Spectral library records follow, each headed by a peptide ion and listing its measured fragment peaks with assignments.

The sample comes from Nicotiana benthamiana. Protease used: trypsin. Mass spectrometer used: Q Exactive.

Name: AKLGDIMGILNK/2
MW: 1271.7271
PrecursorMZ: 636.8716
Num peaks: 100
92.017 2
101.071 3
102.056 5
104.053 4 Imm-M
110.072 9
114.092 3
116.983 4
120.081 16
128.095 3
129.103 100 y1-H2O
130.065 4
130.087 6 y1-NH3
134.994 2
136.076 7
140.071 2
141.103 2
147.113 12 y1
149.024 2
155.082 2
155.118 2
157.134 2
159.078 2
159.092 6
159.113 47
169.098 2
171.077 2
173.129 3
175.120 6
176.021 2
178.054 3
183.113 4 b2-NH3
183.149 6
185.129 2
185.165 2
187.108 10
187.145 3
189.087 9
197.128 2
197.165 2
200.140 25 b2
201.124 3
207.113 3
210.026 7
211.144 4
212.103 2
215.140 4
217.083 15
217.137 2
226.119 4
226.155 2
228.136 2
229.119 2
233.166 2
239.139 2
241.155 2
244.130 3 y2-NH3
244.166 4
251.150 2
261.157 13 y2
269.108 2
270.182 8
286.141 3 int(LGD)
294.182 3
295.213 6 b3-H2O
313.225 8 b3
327.204 2
374.240 10 y3
399.226 2 int(LGDI)
405.214 2
415.238 2 int(IMGI)
417.182 2 int(GDIM)
432.258 3
474.206 2
485.271 3 b5
487.324 2 y4
503.296 3
544.347 6 y5
559.284 2
587.288 5
590.328 7
601.355 6 y11++
605.347 2
608.345 3
672.373 2
675.388 6 y6
700.367 5
703.408 3
722.329 2
723.368 4
774.457 3
786.417 3 b8
788.473 4 y7
872.429 3
899.508 4 b9
903.496 6 y8
960.520 18 y9
1012.583 2 b10
1021.531 2
1022.528 2
1073.605 25 y10
Est. probability: 99%

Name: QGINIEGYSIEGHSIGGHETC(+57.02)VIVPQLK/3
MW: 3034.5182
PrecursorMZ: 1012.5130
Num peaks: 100
210.025 4
226.118 14 int(PQ)
228.134 7 int(IN)
254.149 7
260.196 9 y2
271.176 2 a3
281.160 3 b3-H2O
282.144 10 b3-NH3
285.155 4 int(GIN)
299.171 18 b3
339.202 11 int(PQL)
351.165 6
357.175 2 int(NIE)
368.192 7
370.243 2 y3-H2O
388.254 2 y3
395.203 5 b4-H2O
396.187 25 b4-NH3
413.213 11 b4
414.203 2
464.250 7
467.296 3 y4-H2O
481.276 9
485.307 100 y4
498.302 4 a5
508.289 3 b5-H2O
509.271 28 b5-NH3
526.299 3 b5
566.366 3
584.376 14 y5
621.288 2
637.330 3 b6-H2O
638.315 5 b6-NH3
655.340 3 b6
695.336 4 b7-NH3
697.459 5 y6
719.380 3 y13++
774.355 2
819.436 4 y15++
854.380 2
875.438 3 b8
887.966 3 y16++
899.421 2
913.463 3
916.474 9 y17++
944.443 2 b9-H2O
953.450 4
956.563 4 y8
972.490 2 y18-NH3++
980.993 6 y18++
1000.839 4
1006.516 14 precursor-H2O+++
1006.842 31 precursor-NH3+++
1020.963 2
1037.542 4 y19++
1055.483 2
1057.614 5 y9
1081.057 11 y20++
1111.993 3 b21-NH3++
1147.532 2
1153.564 4 y21-H2O++
1154.550 9
1161.032 3 b22-H2O++
1161.525 6 b22-NH3++
1162.574 7 y21++
1170.538 3
1182.098 2 y22-H2O++
1182.588 4 y22-NH3++
1186.642 5 y10
1191.100 22 y22++
1192.581 3
1217.593 4 b23-H2O++
1218.075 9 b23-NH3++
1226.591 2 b23++
1227.078 3
1246.624 7 y23-H2O++
1255.630 19 y23++
1257.089 4
1260.613 3
1267.123 5 b24-H2O++
1267.611 9 b24-NH3++
1276.123 2 b24++
1312.166 6 y24++
1323.714 2 y11
1324.614 2
1347.647 3
1360.671 3 y25-NH3++
1369.187 8 y25++
1380.700 4
1381.683 2
1437.749 9 y13
1550.830 3 y14
1637.861 5 y15
1676.800 4
1797.821 3
1896.890 8
1926.869 2
2007.930 2
2025.943 8
2253.058 3
Est. probability: 99%

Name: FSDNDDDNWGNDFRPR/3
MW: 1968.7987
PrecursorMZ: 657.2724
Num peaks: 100
136.076 9
141.102 5
145.097 27
147.113 5
159.113 3
160.042 7
162.092 4
169.098 4
173.092 15
176.020 9
178.053 31
183.150 3
192.015 3
192.998 3
194.030 3
199.071 2
200.140 2
203.020 6
207.113 12 a2
210.025 100
211.008 5
212.020 4
212.041 7
212.102 2
215.139 2
216.134 4
217.081 4
227.176 2
230.076 3
233.164 2
234.143 2
235.108 2 b2
246.156 14
252.109 2
253.989 2
260.040 2
263.103 2
272.172 2 y2
288.173 6 y4++
292.013 3
294.028 8
310.176 6
316.165 4
331.124 7
332.121 3 b3-H2O
371.137 5
399.190 2
400.257 2
427.188 2
430.191 2
524.259 6 y8++
532.281 2
558.324 4 y4-NH3
575.339 8 y4
581.278 11 y9++
582.804 7
588.293 2
595.312 3
638.795 6 y10++
639.285 7
639.808 2
641.811 6
649.804 3
696.291 3
696.813 5
698.350 4
725.396 2
733.865 9
738.416 18
741.872 3
742.359 5
753.827 5 y12++
783.405 5
791.392 2
795.357 2
804.405 6 y6
809.412 2
810.845 6 y13++
811.342 8 y13++ 13C
826.924 4
839.377 4
855.429 7
859.851 2 y14-NH3++
868.354 11 y14++
875.476 3
889.404 3
902.866 3 y15-H2O++
903.866 5
904.432 2
911.877 11 y15++
912.373 14 y15++ 13C
912.943 12
968.423 4
1016.566 2
1037.479 2
1063.557 4
1067.486 5
1164.608 10
1282.618 3
1707.268 2
Est. probability: 99%

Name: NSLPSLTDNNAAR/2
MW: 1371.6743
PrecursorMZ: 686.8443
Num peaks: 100
98.013 2
101.071 12
103.021 2
115.021 3
120.081 2
126.055 2
129.102 7
133.043 5
134.026 2
134.993 2
136.075 3
141.102 7
147.112 3
157.061 2
157.097 3 int(PS-CO)
160.043 8
167.082 2 int(PS-H2O)
169.097 5
174.087 7 a2
175.119 4 y1
176.020 7
178.053 98
179.037 2
180.048 11
183.112 2 int(SL-H2O)
184.071 5 b2-H2O
185.092 7 int(PS)
187.143 2
194.031 4
198.124 2
200.139 3
201.123 2 int(SL)
202.082 28 b2
210.025 47
212.021 5
212.041 7
226.118 12
238.118 4
244.064 2
246.156 2 y2
262.056 4
262.141 2
265.118 2
267.145 2
269.161 2
279.144 7
280.128 3
280.167 4 int(SLP-H2O)
287.173 2 a3
297.155 25 b3-H2O
298.136 6 b3-NH3
298.175 2 int(SLP)
315.166 26 b3
325.186 6
346.176 3
355.070 2
357.067 2
359.028 4
361.024 4
364.188 3
368.229 3
396.222 3
431.087 3
431.237 2 y4
457.078 2
473.089 5
475.086 10
488.250 2
520.760 3 y10-H2O++
529.764 28 y10++
545.277 12 y5
562.310 2
571.290 2
583.840 3
586.305 4 y11++
594.307 5
610.835 7
633.828 2
642.324 2
642.833 19
660.309 7 y6
662.682 3
663.352 2
669.062 2
761.352 19 y7
782.480 3
804.363 3
831.437 2
874.438 10 y8
961.470 15 y9
1026.563 2
1040.513 4 y10-H2O
1041.505 5 y10-NH3
1058.522 100 y10
1090.552 4
1123.610 2
1171.603 2 y11
1187.613 4
1220.659 3
1284.667 7
Est. probability: 99%